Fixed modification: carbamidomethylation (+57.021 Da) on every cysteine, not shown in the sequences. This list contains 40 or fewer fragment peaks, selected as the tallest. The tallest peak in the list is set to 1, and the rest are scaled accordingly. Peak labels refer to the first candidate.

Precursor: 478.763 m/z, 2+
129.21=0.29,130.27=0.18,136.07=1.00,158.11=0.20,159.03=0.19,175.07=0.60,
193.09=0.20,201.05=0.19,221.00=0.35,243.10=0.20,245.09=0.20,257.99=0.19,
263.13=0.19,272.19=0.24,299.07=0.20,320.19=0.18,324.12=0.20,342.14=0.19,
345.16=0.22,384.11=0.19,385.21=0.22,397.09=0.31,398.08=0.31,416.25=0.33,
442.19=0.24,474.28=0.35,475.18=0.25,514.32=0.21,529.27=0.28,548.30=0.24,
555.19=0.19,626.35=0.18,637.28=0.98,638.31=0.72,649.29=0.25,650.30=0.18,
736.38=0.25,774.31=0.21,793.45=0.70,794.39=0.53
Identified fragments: 175.07 [y1 +R], 474.28 [y4 +VLS], 637.28 [y5 +Y], 736.38 [y6 +V], 793.45 [y7 +G], 397.09 [y7++], 221.00 [b2 +YG], 320.19 [b3 +V], 158.11 [y1-NH3], 245.09 [y2-NH3], 193.09 [a2]
Putative peptide: YGVYVLSR (0.99)
Calculated monoisotopic mass: 955.5127 Da
Intensity explained: 35%
Bond coverage: 5 of 7
Measured neutral mass: 955.511 Da

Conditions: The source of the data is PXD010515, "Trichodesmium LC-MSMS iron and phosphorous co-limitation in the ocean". Organism of origin: Trichodesmium erythraeum IMS101. Conditions of this sample: strain: IMS101. Enzymatic digestion was performed using trypsin. The instrument used was Orbitrap Fusion. MS2 resolution: low (0.5 m/z tolerance).